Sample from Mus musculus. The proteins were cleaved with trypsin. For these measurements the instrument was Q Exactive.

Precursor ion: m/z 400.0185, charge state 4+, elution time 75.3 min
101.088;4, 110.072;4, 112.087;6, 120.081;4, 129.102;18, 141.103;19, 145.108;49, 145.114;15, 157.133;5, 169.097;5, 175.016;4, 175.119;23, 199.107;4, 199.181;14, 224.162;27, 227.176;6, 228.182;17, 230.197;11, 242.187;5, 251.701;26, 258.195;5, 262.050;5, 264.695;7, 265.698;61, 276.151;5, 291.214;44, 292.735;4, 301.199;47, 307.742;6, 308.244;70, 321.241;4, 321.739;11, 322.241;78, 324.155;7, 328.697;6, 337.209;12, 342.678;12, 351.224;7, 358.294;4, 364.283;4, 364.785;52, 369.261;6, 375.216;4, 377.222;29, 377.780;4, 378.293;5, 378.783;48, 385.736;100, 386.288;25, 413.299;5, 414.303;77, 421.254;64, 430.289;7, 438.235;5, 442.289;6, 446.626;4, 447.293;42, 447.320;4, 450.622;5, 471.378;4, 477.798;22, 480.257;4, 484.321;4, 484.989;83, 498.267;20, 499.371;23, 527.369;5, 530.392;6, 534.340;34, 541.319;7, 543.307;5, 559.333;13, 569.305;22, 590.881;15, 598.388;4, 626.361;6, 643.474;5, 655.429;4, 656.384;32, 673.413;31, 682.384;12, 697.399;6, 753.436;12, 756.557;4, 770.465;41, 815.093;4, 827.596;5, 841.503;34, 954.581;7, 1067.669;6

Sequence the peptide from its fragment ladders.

Taking the precursor at m/z 400.0185 with its charge of 4+, we get a neutral mass of 1596.045 Da.

y series from the C-terminal end, starting value H2O + H+ (19.018):
y1 291.214: +272.196 = K(+144.10)
y2 447.320: +156.106 = R
y4 673.413: +226.093 = tentatively E + P, order unknown
y5 770.465: +97.052 = P
y6 841.503: +71.038 = A
y7 954.581: +113.078 = L/I
y8 1067.669: +113.088 = L/I
MH+ minus the last y ion: 529.38 = tentatively K(+144.10) + L/I, after taking off the terminal +144.10, order unknown

With a proton (1.007) as the starting point, the b ladder from the N-terminus reads:
b1 258.195: +257.188 = L/I with the terminal +144.10
b2 530.392: +272.197 = K(+144.10)
b3 643.474: +113.082 = L/I
b4 756.557: +113.083 = L/I
b5 827.596: +71.039 = A

That gives [+144.1021]-LK[+144.1021]LLAP[226.093]RK[+144.1021]; these steps do not settle the rest. L = Leu or Ile.

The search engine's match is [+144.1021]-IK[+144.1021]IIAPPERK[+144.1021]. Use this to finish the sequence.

PE weighs 226.095, for the gap of 226.093.
Its calculated mass is 1596.045 Da, and the precursor gives 1596.045.

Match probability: 0.99
What each peak is:
291.214  y1
447.320  y2
224.162  y2(2+)
673.413  y4
337.209  y4(2+)
770.465  y5
385.736  y5(2+)
841.503  y6
421.254  y6(2+)
954.581  y7
477.798  y7(2+)
1067.669  y8
534.340  y8(2+)
447.293  y9(3+)
258.195  b1
530.392  b2
265.698  b2(2+)
643.474  b3
322.241  b3(2+)
756.557  b4
378.783  b4(2+)
827.596  b5
414.303  b5(2+)
430.289  y2-17
559.333  y3-17
656.384  y4-17
328.697  y4-17(2+)
753.436  y5-17
377.222  y5-17(2+)
230.197  a1
141.103  int AP-28
169.097  int AP
199.181  int II-28
227.176  int II
324.155  int PPE
358.294  int K[+144.1021]I-28
386.288  int K[+144.1021]I
480.257  int PPER
499.371  int K[+144.1021]II
112.087  immonium R-17
145.108  cleaved tag